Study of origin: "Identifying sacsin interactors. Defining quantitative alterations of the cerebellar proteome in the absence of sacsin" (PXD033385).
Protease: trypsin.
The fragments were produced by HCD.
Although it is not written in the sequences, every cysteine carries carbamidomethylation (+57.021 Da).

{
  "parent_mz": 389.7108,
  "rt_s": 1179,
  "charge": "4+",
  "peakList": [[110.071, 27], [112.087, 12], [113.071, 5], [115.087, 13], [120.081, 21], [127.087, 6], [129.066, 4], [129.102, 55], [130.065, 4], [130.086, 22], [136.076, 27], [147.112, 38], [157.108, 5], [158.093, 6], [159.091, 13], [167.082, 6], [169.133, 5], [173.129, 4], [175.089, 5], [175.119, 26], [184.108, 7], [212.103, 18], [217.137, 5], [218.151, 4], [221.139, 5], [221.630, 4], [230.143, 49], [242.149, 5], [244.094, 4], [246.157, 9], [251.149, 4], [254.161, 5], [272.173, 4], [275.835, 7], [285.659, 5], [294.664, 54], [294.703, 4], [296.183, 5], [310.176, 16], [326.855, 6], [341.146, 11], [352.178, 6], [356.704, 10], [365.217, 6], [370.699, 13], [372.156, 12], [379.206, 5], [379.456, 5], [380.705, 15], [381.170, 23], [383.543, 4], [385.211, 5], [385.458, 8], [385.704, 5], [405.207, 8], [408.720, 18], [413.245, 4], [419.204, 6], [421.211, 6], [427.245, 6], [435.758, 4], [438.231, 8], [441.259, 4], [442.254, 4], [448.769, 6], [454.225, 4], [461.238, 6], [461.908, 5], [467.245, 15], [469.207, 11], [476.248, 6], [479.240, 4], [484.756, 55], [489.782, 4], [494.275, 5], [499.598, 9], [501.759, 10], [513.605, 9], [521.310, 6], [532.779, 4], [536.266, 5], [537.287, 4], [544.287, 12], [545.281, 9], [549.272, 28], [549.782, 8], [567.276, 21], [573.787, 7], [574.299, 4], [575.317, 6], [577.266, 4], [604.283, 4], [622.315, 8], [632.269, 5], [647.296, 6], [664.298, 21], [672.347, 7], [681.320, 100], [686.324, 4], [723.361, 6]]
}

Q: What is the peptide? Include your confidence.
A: RRPGSWLDEQRR
Confidence in the match: high

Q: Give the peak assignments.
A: Imm-R-NH3 (112.09), b2^2 (157.11), y1-NH3 (158.09), Imm-W (159.09), y1 (175.12), y3-NH3^2 (221.63), y3^2 (230.14), y4-H2O^2 (285.66), y4^2 (294.66), b2-NH3 (296.18), y5^2 (352.18), b6^2 (370.70), precursor-H2O^4 (385.21), precursor-NH3^4 (385.46), y6^2 (408.72), b7^2 (427.25), y3-NH3 (442.25), b11^3 (461.24), y11^3 (467.25), b8-NH3^2 (476.25), b8^2 (484.76), y7^2 (501.76), y8-H2O^2 (536.27), b5-NH3 (537.29), y8^2 (545.28), b9^2 (549.27), y9^2 (573.79), y10^2 (622.32), y5-NH3 (686.32), b6-NH3 (723.36)

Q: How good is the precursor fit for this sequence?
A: Computed m/z 389.7105, giving +0.9 ppm error.

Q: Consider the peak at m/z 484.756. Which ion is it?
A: The annotation at m/z 484.756 is b8^2, which stands for the first 8 residues (RRPGSWLD), charge 2+.